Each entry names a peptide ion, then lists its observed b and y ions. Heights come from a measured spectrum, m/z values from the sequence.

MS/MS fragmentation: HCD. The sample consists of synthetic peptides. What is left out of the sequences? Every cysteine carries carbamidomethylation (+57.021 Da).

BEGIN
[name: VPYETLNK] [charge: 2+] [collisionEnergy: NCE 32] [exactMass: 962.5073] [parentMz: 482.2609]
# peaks
432.727; 100 [y7²⁺]
767.393; 37 [y6]
604.330; 22 [y5]
864.446; 20 [y7]
147.113; 15 [y1]
475.287; 11 [y4]
261.156; 10 [y2]
197.128; 7 [b2]
374.240; 4 [y3]
489.234; 2 [b4]
END

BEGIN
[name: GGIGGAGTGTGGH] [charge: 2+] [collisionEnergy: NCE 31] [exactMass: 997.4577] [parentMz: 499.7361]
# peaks
771.338; 100 [y10]
586.258; 57 [y7]
714.317; 40 [y9]
428.189; 20 [y5]
657.295; 19 [y8]
228.134; 17 [b3]
285.156; 16 [b4]
270.120; 14 [y3]
156.077; 11 [y1]
529.237; 11 [y6]
213.098; 9 [y2]
442.715; 9 [y11²⁺]
371.167; 8 [y4]
413.214; 6 [b6]
386.173; 5 [y10²⁺]
115.050; 4 [b2]
342.177; 4 [b5]
END

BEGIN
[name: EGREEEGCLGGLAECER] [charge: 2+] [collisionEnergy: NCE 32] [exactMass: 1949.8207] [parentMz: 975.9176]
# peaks
911.396; 100 [y16²⁺]
175.119; 46 [y1]
1221.535; 43 [y11]
891.399; 38 [y8]
1350.578; 31 [y12]
464.192; 26 [y3]
730.300; 25 [b6]
1004.483; 22 [y9]
1487.643; 21 [b14]
343.172; 17 [b3]
664.272; 16 [y5]
834.377; 15 [y7]
601.258; 14 [b5]
1479.620; 14 [y13]
1287.563; 12 [b12]
1060.436; 10 [b9]
1358.600; 10 [b13]
1164.514; 9 [y10]
1608.663; 9 [y14]
593.235; 8 [y4]
1174.479; 8 [b11]
304.162; 7 [y2]
777.356; 7 [y6]
472.215; 6 [b4]
947.352; 6 [b8]
1117.458; 6 [b10]
1776.716; 6 [b16]
END

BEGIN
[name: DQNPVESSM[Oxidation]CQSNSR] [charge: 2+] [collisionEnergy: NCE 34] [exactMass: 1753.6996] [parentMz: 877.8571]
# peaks
244.093; 100 [b2]
1072.415; 44 [y9]
699.293; 42 [y12²⁺]
358.136; 38 [b3]
1201.457; 34 [y10]
463.226; 29 [y4]
751.315; 26 [y6]
985.383; 20 [y8]
1397.578; 18 [y12]
262.151; 14 [y2]
376.194; 12 [y3]
455.188; 12 [b4]
591.284; 11 [y5]
898.351; 11 [y7]
175.119; 8 [y1]
554.257; 6 [b5]
1300.526; 6 [y11]
683.299; 4 [b6]
756.314; 4 [y13²⁺]
493.195; 2 [y8²⁺]
601.232; 2 [y10²⁺]
650.766; 2 [y11²⁺]
770.332; 2 [b7]
536.711; 1 [y9²⁺]
1511.621; 1 [y13]
END

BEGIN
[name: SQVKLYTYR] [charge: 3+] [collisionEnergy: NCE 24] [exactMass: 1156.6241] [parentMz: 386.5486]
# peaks
715.377; 100 [y5]
439.230; 92 [y3]
602.293; 84 [y4]
471.774; 68 [y7²⁺]
216.098; 53 [b2]
422.240; 52 [y6²⁺]
338.182; 34 [y2]
556.345; 16 [b5]
175.119; 13 [y1]
315.166; 10 [b3]
843.472; 8 [y6]
535.803; 6 [y8²⁺]
220.119; 5 [y3²⁺]
301.650; 5 [y4²⁺]
443.261; 5 [b4]
719.409; 3 [b6]
END

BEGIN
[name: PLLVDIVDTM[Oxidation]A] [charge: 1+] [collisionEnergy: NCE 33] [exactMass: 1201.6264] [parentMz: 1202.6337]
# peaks
538.324; 100 [b5]
324.228; 56 [b3]
211.144; 36 [b2]
651.408; 36 [b6]
423.297; 27 [b4]
865.503; 12 [b8]
750.476; 11 [b7]
338.138; 7 [y3]
237.090; 6 [y2]
453.165; 4 [y4]
966.551; 4 [b9]
552.233; 3 [y5]
665.317; 2 [y6]
END

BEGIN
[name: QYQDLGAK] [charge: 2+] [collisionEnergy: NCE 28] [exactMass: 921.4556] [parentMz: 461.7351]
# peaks
503.282; 100 [y5]
275.171; 92 [y3]
388.255; 85 [y4]
631.341; 82 [y6]
147.113; 45 [y1]
794.404; 26 [y7]
218.150; 19 [y2]
316.174; 18 [y6²⁺]
292.129; 17 [b2]
397.706; 6 [y7²⁺]
776.357; 6 [b7]
420.188; 1 [b3]
END

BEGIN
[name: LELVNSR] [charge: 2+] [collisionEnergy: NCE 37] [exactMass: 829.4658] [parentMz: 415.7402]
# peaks
588.346; 100 [y5]
475.262; 48 [y4]
243.134; 46 [b2]
717.389; 41 [y6]
175.119; 35 [y1]
376.194; 32 [y3]
262.151; 13 [y2]
356.218; 1 [b3]
END

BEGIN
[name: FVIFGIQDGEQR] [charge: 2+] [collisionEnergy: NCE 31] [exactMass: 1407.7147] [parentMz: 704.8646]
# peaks
247.144; 100 [b2]
902.433; 95 [y8]
1049.501; 85 [y9]
732.327; 44 [y6]
1162.585; 34 [y10]
360.228; 33 [b3]
489.242; 26 [y4]
845.411; 25 [y7]
604.269; 23 [y5]
303.178; 14 [y2]
175.119; 13 [y1]
525.254; 13 [y9²⁺]
564.318; 8 [b5]
END

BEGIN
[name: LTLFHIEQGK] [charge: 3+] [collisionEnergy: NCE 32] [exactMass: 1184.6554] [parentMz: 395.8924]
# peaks
356.193; 100 [y6²⁺]
574.320; 74 [y5]
711.378; 53 [y6]
461.235; 47 [y4]
215.139; 46 [b2]
429.727; 46 [y7²⁺]
204.134; 30 [y2]
858.447; 29 [y7]
332.193; 23 [y3]
147.113; 14 [y1]
486.269; 11 [y8²⁺]
536.793; 9 [y9²⁺]
612.350; 6 [b5]
END

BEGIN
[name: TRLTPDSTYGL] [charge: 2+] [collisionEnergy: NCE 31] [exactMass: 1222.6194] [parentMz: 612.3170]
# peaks
872.447; 100 [b8]
189.123; 54 [y2]
1035.510; 50 [b9]
472.288; 44 [b4]
684.367; 42 [b6]
1092.532; 35 [b10]
132.102; 31 [y1]
771.400; 23 [b7]
352.187; 19 [y3]
258.156; 7 [b2]
752.346; 6 [y7]
371.240; 5 [b3]
436.727; 5 [b8²⁺]
386.203; 3 [b7²⁺]
546.770; 2 [b10²⁺]
END

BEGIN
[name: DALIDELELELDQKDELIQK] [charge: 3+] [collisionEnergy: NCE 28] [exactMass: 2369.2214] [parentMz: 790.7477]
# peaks
979.502; 100 [y16²⁺]
1036.044; 65 [y17²⁺]
300.155; 52 [b3]
187.071; 29 [b2]
857.467; 15 [y14²⁺]
921.988; 15 [y15²⁺]
800.925; 13 [y13²⁺]
1092.586; 13 [y18²⁺]
275.171; 8 [y2]
736.404; 8 [y12²⁺]
413.239; 7 [b4]
1116.589; 6 [y9]
1229.674; 5 [y10]
147.113; 4 [y1]
679.862; 4 [y11²⁺]
1001.563; 4 [y8]
1358.716; 4 [y11]
388.255; 3 [y3]
501.340; 3 [y4]
558.798; 3 [y9²⁺]
615.340; 3 [y10²⁺]
630.382; 3 [y5]
745.409; 3 [y6]
873.504; 3 [y7]
657.309; 2 [b6]
1471.800; 2 [y12]
END

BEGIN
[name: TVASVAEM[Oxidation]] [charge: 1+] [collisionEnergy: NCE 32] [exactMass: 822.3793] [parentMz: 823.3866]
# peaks
166.053; 100 [y1]
366.133; 87 [y3]
201.123; 80 [b2]
272.160; 50 [b3]
295.096; 50 [y2]
359.193; 44 [b4]
465.201; 24 [y4]
552.233; 10 [y5]
458.261; 9 [b5]
623.271; 9 [y6]
529.298; 6 [b6]
END

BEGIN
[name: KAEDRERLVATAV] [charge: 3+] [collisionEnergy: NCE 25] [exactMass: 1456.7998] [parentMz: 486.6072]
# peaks
670.868; 100 [b12²⁺]
118.086; 31 [y1]
635.349; 30 [b11²⁺]
665.360; 17 [y12²⁺]
189.123; 12 [y2]
584.825; 5 [b10²⁺]
629.841; 3 [y11²⁺]
507.806; 2 [y9²⁺]
549.307; 2 [b9²⁺]
565.320; 2 [y10²⁺]
END